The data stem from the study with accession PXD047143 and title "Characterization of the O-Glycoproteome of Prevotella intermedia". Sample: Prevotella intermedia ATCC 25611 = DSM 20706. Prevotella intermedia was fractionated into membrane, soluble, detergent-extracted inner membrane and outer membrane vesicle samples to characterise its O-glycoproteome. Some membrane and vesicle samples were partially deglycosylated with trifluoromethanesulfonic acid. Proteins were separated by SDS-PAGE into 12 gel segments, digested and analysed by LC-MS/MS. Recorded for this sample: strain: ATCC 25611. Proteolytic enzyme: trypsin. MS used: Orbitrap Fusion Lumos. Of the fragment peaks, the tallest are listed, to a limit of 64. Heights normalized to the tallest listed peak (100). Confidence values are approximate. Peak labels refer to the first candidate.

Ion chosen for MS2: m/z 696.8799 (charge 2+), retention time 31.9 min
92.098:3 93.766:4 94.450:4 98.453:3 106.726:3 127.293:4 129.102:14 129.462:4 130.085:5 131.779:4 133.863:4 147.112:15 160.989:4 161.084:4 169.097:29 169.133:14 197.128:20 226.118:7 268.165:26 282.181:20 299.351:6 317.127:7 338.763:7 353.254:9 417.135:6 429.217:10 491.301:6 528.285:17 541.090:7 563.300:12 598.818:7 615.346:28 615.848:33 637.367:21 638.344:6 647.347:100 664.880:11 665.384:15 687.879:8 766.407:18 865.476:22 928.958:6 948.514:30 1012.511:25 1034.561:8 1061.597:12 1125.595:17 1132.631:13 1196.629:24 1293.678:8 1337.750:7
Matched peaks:
y1+	147.112
y5+	637.367
y6+	766.407
y7+	865.476
y8+	1012.511
y9+	1125.595
y9++	563.300
y10+	1196.629
y10++	598.818
y11+	1293.678
y11++	647.347
b2+	197.128
b3+	268.165
b5+	528.285
y1-H2O+	129.102
y1-NH3+	130.085
y8-CH4SO+	948.514
y9-CH4SO+	1061.597
y10-CH4SO+	1132.631
y11-CH4SO++	615.346
y11-H2O++	638.344
a2+	169.133
p-CH4SO++	664.880
p-H2O++	687.879
int(PA)	169.097
int(PAI)	282.181
int(PAIM(ox))	429.217
y11-CH4SO++ iso1	615.848
p-CH4SO++ iso1	665.384
Candidates:
* VPAIM(ox)VEFTNKK [99%]
Molecular formula: C63H105N15O18S
Monoisotopic mass: 1391.7483 Da
Error: -2.2 ppm
Share of listed intensity explained: 83%
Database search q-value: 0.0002
Precursor neutral mass: 1391.745 Da
Peptide ends: one end was not made by the enzyme
Residues whose order the peaks leave open: F8-K11